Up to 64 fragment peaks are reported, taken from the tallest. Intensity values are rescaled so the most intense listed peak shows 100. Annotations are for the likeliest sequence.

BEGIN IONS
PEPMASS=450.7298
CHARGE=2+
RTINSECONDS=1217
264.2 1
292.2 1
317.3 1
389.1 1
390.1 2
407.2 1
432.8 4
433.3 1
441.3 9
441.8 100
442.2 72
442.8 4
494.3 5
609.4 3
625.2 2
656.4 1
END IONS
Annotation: 494.3 is y4; 609.4 is y5; 441.8 is prec-H2O 2+
What it could be: {"QYDPIHK": 0.90}
PTMs: none | Molecular formula: C41H61N11O12 | Bonds covered: 2 of 6 | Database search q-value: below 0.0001 | Observed mass: 899.445 Da

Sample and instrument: Organism(s): Prymnesium parvum. Sample details: strain: 12B1; material: lyophilized cell pellet; extract: tryptic peptides (urea/SDS lysate). Protease for the digest: trypsin. Instrument: Orbitrap Fusion, CID. Low-resolution MS/MS; allow 0.5 m/z on fragment masses.